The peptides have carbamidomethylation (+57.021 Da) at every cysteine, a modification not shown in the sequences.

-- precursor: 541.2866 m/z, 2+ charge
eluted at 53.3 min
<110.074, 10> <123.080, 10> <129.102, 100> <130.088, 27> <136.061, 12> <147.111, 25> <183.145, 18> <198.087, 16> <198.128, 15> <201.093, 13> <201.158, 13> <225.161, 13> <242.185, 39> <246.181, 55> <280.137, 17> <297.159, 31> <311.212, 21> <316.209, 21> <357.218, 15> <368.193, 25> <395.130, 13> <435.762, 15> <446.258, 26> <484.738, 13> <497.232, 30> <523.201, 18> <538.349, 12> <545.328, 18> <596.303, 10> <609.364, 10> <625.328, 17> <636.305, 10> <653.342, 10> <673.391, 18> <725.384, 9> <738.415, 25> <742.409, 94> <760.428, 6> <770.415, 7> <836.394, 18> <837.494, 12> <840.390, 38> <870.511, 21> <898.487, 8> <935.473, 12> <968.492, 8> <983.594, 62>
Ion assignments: 147.111 (y1 +K), 246.181 (y2 +V), 446.258 (y4 +AE), 545.328 (y5 +V), 673.391 (y6 +Q), 840.390 (y7 +S[Phospho]), 968.492 (y8 +K), 484.738 (y8²⁺), 242.185 (b2 +IK), 636.305 (b5 +S[Phospho]QV), 836.394 (b7 +AE), 935.473 (b8 +V), 129.102 (y1-H2O), 130.088 (y1-NH3), 357.218 (y3-H2O), 742.409 (y7-H3PO4), 870.511 (y8-H3PO4), 435.762 (y8-H3PO4²⁺), 225.161 (b2-NH3), 311.212 (b3-H3PO4), 609.364 (b6-H3PO4), 738.415 (b7-H3PO4), 837.494 (b8-H3PO4), 395.130 (internal-S[Phospho]QV)
Best candidate: IKS[Phospho]QVAEVK
Estimated confidence: 99%
Molecular formula: C44H81N12O17P
Calculated monoisotopic mass: 1080.5580 Da
Precursor error: +0.6 ppm
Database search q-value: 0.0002
Measured neutral mass: 1080.559 Da
Order not fixed by the main ion series: A6-E7

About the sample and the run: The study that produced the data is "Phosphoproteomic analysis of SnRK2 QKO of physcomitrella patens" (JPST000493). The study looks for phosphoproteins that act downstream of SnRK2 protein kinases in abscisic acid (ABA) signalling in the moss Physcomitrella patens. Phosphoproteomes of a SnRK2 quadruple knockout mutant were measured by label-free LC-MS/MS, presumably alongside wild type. Recorded for this sample: organism: Physcomitrella patens. The digesting enzyme was trypsin. Instrument of acquisition: TripleTOF 5600.